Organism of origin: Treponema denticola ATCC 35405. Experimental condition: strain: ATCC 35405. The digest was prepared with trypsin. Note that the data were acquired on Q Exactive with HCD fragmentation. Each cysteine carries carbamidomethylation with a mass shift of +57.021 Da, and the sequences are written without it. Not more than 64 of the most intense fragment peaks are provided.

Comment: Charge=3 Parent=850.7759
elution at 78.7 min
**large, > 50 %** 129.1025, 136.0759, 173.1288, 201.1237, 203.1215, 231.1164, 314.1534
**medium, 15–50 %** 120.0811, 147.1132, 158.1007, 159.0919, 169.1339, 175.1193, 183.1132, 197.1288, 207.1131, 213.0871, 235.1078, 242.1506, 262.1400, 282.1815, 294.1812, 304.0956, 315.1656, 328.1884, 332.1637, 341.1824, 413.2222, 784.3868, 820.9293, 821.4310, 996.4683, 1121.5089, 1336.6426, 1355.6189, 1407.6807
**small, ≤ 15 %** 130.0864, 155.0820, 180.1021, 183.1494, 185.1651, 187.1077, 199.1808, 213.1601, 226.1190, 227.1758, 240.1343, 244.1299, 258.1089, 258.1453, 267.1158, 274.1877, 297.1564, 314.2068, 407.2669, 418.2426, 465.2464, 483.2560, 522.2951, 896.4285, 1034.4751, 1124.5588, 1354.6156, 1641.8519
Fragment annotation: y1 at 147.1132, y2 at 262.1400, y4 at 522.2951, y6 at 784.3868, y8 at 996.4683, y9 at 1124.5588, y11 at 1336.6426, y12 at 1407.6807, b2 at 231.1164, b3 at 332.1637, y1-H2O at 129.1025, y1-NH3 at 130.0864, y2-H2O at 244.1299, b3-H2O at 314.1534, b4-H2O at 413.2222, a2 at 203.1215, int(GSI-H2O) at 240.1343, int(GSI) at 258.1453, int(TVL) at 314.2068, int(GGSI) at 315.1656, int(PDK) at 341.1824, Imm-F at 120.0811
First choice: MVTVLSVGGSIVAPDKPDFDFLDK, good, 90%
Mods: none
Molecular formula: C116H184N26O36S
Intensity explained: 45%
Cleavages seen: 10 of 23
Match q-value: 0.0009
Protein: Uridylate kinase (TDE_2085, Q73KY2)
Species: Treponema denticola
Measured neutral mass: 2549.306 Da
Residues the ladder does not order: M1-V2, V4-V12, P14-D15, P17-D18, F19-D20, F21-L22